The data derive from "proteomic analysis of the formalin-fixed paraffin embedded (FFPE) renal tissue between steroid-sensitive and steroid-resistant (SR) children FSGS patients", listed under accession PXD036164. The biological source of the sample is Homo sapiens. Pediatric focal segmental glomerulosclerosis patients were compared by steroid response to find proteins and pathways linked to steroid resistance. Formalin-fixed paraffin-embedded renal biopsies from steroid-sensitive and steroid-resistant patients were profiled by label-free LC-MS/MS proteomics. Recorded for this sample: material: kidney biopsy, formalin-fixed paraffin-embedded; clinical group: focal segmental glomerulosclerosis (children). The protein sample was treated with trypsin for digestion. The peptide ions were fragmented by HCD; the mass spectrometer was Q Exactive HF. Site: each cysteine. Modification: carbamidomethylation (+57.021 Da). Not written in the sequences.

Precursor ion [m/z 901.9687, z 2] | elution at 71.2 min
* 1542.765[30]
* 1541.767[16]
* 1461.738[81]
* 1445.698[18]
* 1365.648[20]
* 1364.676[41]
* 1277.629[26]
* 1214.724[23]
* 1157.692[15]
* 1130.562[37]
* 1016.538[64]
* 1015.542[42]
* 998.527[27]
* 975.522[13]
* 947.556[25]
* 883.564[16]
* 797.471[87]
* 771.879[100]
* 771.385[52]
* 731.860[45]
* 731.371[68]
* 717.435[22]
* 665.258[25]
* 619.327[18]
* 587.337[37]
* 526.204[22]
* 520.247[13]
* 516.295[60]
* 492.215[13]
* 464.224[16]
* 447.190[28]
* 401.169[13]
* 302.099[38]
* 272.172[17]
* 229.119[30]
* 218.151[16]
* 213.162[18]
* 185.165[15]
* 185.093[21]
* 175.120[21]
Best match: IDIPSFDW[Dioxidation]PIAPFPR 0.90
Modified residues: dioxidation on W8
Error: +10.5 ppm
Explained intensity: 50%
Protein: 4-aminobutyrate aminotransferase, mitochondrial (ABAT, P80404)
Stretches of unproven order: I1-D2, P9-I10, P12-F13
Assigned peaks:
* 1542.765[30] <?>
* 1541.767[16] <?>
* 1461.738[81] <y_12+>
* 1445.698[18] <?>
* 1365.648[20] <?>
* 1364.676[41] <y_11+>
* 1277.629[26] <y_10+>
* 1214.724[23] <?>
* 1157.692[15] <?>
* 1130.562[37] <y_9+>
* 1016.538[64] <?>
* 1015.542[42] <y_8+>
* 998.527[27] <y_8-NH3+>
* 975.522[13] <?>
* 947.556[25] <?>
* 883.564[16] <?>
* 797.471[87] <y_7+>
* 771.879[100] <?>
* 771.385[52] <?>
* 731.860[45] <?>
* 731.371[68] <y_12++>
* 717.435[22] <?>
* 665.258[25] <internal-PSFDW[Dioxidation]>
* 619.327[18] <?>
* 587.337[37] <y_5+>
* 526.204[22] <?>
* 520.247[13] <?>
* 516.295[60] <y_4+>
* 492.215[13] <?>
* 464.224[16] <?>
* 447.190[28] <internal-PSFD>
* 401.169[13] <?>
* 302.099[38] <?>
* 272.172[17] <y_2+>
* 229.119[30] <b_2+>
* 218.151[16] <?>
* 213.162[18] <?>
* 185.165[15] <?>
* 185.093[21] <internal-PS>
* 175.120[21] <y_1+>